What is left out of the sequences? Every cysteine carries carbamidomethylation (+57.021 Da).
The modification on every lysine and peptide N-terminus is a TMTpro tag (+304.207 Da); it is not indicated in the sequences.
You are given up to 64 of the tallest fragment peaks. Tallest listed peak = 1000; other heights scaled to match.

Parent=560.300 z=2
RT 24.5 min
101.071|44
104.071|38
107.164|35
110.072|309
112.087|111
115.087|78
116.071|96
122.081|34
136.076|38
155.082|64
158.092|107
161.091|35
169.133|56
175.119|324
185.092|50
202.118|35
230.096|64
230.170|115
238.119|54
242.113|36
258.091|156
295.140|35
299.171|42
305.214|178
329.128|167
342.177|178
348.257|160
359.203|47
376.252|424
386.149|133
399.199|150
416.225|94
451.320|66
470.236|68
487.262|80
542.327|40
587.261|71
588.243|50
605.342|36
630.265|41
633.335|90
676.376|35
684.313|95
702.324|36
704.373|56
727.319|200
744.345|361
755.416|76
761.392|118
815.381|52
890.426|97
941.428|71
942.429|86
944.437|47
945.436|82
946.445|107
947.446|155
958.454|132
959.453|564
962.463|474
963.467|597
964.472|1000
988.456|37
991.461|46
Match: APCAGPSR (secure)
Modifications: only the fixed ones
Chemical formula: C40[13C]7H79N13[15N]2O14S
Calculated mass: 1118.5827 Da
Share of listed intensity explained: 37%
Backbone bonds with an ion: 5 of 7
From protein: Multiple myeloma tumor-associated protein 2 (MMTAG2, Q9BU76)
Taxon: Homo sapiens
Observed mass: 1118.585 Da
Residues whose order the peaks leave open: P2-C3, P6-S7
Peaks accounted for: {"175.12": "y1", "359.20": "y3", "416.23": "y4", "487.26": "y5", "744.35": "y7", "376.25": "b1", "633.34": "b3", "704.37": "b4", "761.39": "b5", "158.09": "y1-NH3", "342.18": "y3-NH3", "399.20": "y4-NH3", "470.24": "y5-NH3", "630.27": "y6-NH3", "727.32": "y7-NH3", "348.26": "a1", "605.34": "a3", "676.38": "a4", "242.11": "int GPS", "329.13": "int PCA", "386.15": "int PCAG", "112.09": "imm(R-NH3)", "305.21": "whole tag"}

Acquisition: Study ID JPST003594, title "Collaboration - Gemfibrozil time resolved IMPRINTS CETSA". The sample was obtained from Homo sapiens. Sample details: strain: PC3; fraction: 5. Proteins were cut into peptides with trypsin. Which instrument and fragmentation? Q Exactive and HCD.